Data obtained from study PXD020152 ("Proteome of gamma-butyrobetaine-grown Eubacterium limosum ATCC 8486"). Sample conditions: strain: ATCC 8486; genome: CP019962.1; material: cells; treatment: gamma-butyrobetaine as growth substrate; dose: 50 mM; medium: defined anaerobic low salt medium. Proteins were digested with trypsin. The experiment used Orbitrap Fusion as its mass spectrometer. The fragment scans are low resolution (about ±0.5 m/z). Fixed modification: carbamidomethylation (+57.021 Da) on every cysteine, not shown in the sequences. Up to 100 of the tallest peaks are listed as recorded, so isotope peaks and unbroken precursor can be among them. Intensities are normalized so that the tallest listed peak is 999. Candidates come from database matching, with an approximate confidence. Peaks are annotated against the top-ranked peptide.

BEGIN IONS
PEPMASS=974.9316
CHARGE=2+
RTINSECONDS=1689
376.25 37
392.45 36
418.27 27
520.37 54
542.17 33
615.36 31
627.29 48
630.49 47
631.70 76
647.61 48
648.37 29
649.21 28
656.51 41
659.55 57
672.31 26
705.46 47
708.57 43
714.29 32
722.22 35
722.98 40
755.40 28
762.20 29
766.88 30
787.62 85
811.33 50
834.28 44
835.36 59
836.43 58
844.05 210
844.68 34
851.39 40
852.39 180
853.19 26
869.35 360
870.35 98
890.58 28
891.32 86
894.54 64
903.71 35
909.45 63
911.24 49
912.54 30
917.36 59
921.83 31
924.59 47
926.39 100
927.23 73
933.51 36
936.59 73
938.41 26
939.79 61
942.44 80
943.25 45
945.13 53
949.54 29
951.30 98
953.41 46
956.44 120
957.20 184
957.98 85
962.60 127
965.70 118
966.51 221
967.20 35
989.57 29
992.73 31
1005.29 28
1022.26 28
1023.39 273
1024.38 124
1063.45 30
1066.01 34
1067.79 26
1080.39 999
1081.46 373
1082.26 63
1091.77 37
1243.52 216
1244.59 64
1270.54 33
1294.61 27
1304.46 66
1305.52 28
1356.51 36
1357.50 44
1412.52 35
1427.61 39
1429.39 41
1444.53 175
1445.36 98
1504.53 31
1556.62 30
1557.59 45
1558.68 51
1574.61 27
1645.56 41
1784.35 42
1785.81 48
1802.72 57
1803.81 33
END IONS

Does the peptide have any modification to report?
None.

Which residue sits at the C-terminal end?
Lysine, symbol K.

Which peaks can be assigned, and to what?
1080.39 y10, 1081.46 y10 M+1, 869.35 b7, 1023.39 y9 or b9, 1243.52 y11, 844.05 y15^2, 852.39 b7-NH3, 1444.53 y13, 965.70 parent-H2O^2, 926.39 y8 or b8, 1445.36 y13 M+1, 870.35 b7 M+1, 787.62 y14^2, 1244.59 y11 M+1, 917.36 y16^2, 1802.72 b16, 520.37 y5, 1558.68 b13 M+1, 811.33 y7, 1557.59 b13, 1357.50 y12, 851.39 b7-H2O, 1427.61 y13-NH3, 376.25 b3, 1412.52 b12-NH3, 1803.81 b16 M+1, 1063.45 y10-NH3, 1556.62 y14-NH3

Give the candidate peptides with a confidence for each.
DFIESNYGPDYQQSSAK (99%)

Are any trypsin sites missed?
None were missed.